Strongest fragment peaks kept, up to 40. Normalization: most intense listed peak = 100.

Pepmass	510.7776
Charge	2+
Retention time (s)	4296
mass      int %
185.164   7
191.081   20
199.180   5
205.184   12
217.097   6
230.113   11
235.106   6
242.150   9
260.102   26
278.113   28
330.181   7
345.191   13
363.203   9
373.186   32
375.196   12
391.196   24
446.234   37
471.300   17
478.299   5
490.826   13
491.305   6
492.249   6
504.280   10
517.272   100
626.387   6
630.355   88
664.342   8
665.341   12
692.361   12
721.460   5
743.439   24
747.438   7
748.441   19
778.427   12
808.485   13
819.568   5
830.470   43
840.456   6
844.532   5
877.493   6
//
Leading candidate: [+43.0058]-FSLLAAAER
Confidence: 99%
Formula: C45H73N13O14; Calculated mass: 1019.5400 Da; Precursor mass error: +0.6 ppm; Explained intensity: 65%; Bond coverage: 6 of 8; Observed mass: 1019.541 Da; Order taken from the database: A7-R9
Assigned peaks: 375.196 -> y3, 446.234 -> y4, 517.272 -> y5, 630.355 -> y6, 743.439 -> y7, 830.470 -> y8, 191.081 -> b1, 278.113 -> b2, 391.196 -> b3, 504.280 -> b4, 260.102 -> b2-H2O, 373.186 -> b3-H2O, 363.203 -> a3

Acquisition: Species: Homo sapiens. Experimental condition: strain: BT-474; material: cultured breast cancer cells; extract: full proteome, hydrophilic strong anion exchange fractionation; fraction: 7. Digested with trypsin. MS/MS fragmentation: HCD.